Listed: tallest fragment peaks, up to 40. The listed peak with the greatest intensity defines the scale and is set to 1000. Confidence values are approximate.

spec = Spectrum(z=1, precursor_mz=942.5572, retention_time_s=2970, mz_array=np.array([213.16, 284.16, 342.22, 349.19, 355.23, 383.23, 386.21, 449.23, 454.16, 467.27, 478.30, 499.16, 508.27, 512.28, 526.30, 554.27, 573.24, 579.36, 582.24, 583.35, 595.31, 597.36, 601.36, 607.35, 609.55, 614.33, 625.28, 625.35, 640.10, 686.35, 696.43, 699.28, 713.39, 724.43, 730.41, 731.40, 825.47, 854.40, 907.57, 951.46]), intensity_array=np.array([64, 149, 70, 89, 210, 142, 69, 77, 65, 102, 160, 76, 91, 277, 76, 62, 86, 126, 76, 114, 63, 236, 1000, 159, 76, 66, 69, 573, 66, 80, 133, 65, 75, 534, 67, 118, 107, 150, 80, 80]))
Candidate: VLEPSVVTV (0.99)
Formula: C43H75N9O14
Calculated mass: 941.5433 Da
Intensity explained: 59%
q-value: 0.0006
Organism: Homo sapiens
Measured neutral mass: 941.550 Da
Assignments: y6 (601.36); y7 (730.41); b2 (213.16); b3 (342.22); b5 (526.30); b6 (625.35); b7 (724.43); b8 (825.47); y6-H2O (583.35); b5-H2O (508.27); b6-H2O (607.35); a6 (597.36); a7 (696.43); PSV internal (284.16); PSVV internal (383.23)

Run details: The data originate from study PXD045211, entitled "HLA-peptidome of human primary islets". Source species: Homo sapiens. Conditions of this sample: material: pancreatic islets; clinical group: non-diabetic donor; treatment: none (untreated); extract: HLA class I-bound peptides (W6/32 immunoprecipitation). No protease step here; the peptides were measured undigested. The mass spectrometer was timsTOF SCP.